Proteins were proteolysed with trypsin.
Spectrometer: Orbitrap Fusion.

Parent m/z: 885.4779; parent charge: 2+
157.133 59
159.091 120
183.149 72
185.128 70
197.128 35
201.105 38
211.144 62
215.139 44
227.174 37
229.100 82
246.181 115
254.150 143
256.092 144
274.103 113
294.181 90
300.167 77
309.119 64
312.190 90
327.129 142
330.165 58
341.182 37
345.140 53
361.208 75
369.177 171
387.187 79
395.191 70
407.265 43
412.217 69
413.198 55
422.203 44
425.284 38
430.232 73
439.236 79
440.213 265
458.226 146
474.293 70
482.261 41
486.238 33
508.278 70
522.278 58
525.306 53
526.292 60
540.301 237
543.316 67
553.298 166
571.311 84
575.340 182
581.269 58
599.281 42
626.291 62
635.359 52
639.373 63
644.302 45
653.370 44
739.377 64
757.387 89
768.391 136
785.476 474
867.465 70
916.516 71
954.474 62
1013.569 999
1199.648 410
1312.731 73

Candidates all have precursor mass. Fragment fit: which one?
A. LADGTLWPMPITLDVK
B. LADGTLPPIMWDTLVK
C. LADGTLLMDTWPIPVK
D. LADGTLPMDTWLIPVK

A (LADGTLWPMPITLDVK).

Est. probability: 99%
Ions assigned: 1013.57 y(9) | 785.48 y(7) | 1199.65 y(10) | 440.21 b(5)-H2O | 540.30 internal-PITLD | 575.34 y(5) | 553.30 b(6)-H2O | 458.23 b(5) | 256.09 internal-DGT-H2O | 159.09 immonium W | 246.18 y(2) | 274.10 internal-DGT | 294.18 internal-PIT-H2O | 312.19 internal-PIT | 757.39 b(7) | 571.31 b(6) | 229.10 internal-PM | 439.24 internal-PMPI | 387.19 internal-DGTL | 361.21 y(3) | 1312.73 y(11) | 430.23 a(5) | 183.15 internal-PI-CO | 916.52 y(8) | 185.13 b(2) | 474.29 y(4) | 543.32 a(6) | 739.38 b(7)-H2O | 639.37 internal-PITLDV | 211.14 internal-PI | 157.13 a(2) | 330.17 internal-TLD | 345.14 internal-ADGT | 215.14 internal-TL | 653.37 internal-PMPITL | 201.11 internal-PM-CO | 197.13 internal-TL-H2O